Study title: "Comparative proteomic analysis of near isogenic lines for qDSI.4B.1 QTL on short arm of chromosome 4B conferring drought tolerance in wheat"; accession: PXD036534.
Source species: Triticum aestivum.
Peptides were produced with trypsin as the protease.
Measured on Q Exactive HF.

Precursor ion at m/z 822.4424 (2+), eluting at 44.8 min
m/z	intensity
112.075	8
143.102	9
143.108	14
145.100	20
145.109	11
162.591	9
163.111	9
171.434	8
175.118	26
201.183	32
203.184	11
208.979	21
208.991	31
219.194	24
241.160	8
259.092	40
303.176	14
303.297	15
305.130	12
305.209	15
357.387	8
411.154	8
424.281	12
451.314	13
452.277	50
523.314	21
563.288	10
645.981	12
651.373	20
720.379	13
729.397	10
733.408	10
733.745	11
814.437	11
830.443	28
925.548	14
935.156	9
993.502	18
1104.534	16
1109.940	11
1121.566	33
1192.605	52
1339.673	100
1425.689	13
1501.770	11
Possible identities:
- (+304.21)-FAQYTGANAIAGR (prob. 99%)
Molecular formula: C66[13C]7H114N21[15N]O21
Monoisotopic mass: 1642.8734 Da
Bond coverage: 7 of 12
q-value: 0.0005
Measured neutral mass: 1642.870 Da
Residues whose order the peaks leave open: G6-I10, A11-G12
Annotated peaks: 1192.605 is y12; 452.277 is b1; 1121.566 is y11; 830.443 is y9; 175.118 is y1; 523.314 is b2; 651.373 is b3; 993.502 is y10; 1104.534 is y11-NH3; 305.209 is intact tag; 303.176 is y3; 424.281 is a1; 814.437 is b4; 729.397 is y8